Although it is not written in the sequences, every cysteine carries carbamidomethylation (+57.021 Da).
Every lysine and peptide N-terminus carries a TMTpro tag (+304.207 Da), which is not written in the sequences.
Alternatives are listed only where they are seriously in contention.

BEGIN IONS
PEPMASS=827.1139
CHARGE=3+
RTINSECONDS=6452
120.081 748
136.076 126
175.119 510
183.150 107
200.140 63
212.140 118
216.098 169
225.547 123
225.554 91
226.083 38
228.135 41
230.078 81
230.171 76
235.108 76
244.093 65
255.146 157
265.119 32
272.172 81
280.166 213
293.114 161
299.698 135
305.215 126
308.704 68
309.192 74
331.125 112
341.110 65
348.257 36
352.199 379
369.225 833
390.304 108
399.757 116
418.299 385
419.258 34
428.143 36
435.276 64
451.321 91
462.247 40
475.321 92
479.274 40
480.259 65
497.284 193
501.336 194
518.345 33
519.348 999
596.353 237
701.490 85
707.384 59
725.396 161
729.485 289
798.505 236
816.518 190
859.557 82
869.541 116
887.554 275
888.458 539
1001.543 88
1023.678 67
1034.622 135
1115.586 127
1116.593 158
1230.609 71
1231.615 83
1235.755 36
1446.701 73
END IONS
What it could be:
#1 LTPISAFSQDNIYEVQPPR	almost certain, 99%
PTMs: only the fixed ones | Calculated monoisotopic mass: 2478.3079 Da | Mass error: +4.8 ppm | Cleavages seen: 16 of 18 | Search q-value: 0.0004 | Protein match: FIG4 phosphoinositide 5-phosphatase (Fig4, A6KTC8) | Taxon: Rattus norvegicus
Matched peaks:
519.348 → b(2)
369.225 → y(3)
120.081 → immonium F
888.458 → y(7)
175.119 → y(1)
418.299 → b(1)
352.199 → y(3)-NH3
729.485 → b(4)
887.554 → b(6)
596.353 → y(5)
798.505 → b(5)-H2O
501.336 → b(2)-H2O
497.284 → y(4)
816.518 → b(5)
216.098 → int SQ
293.114 → int YE
725.396 → y(6)
1116.593 → y(9) iso1
255.146 → y(2)-NH3
1034.622 → b(7)
1115.586 → y(9)
305.215 → cleaved tag
136.076 → immonium Y
869.541 → b(6)-H2O
331.125 → int SQD
390.304 → a(1)
1001.543 → y(8)
701.490 → a(4)
1231.615 → y(10) iso1
859.557 → a(6)
272.172 → y(2)
230.078 → int DN
235.108 → int FS
1230.609 → y(10)
244.093 → int QD
480.259 → y(4)-NH3
200.140 → int NI-CO
707.384 → y(6)-H2O
228.135 → int NI
479.274 → y(4)-H2O
265.119 → int YE-CO

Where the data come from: The analysed material came from Rattus norvegicus. Sample details: material: whole brain. Protease used: trypsin. Spectra were recorded on Orbitrap Fusion using HCD fragmentation.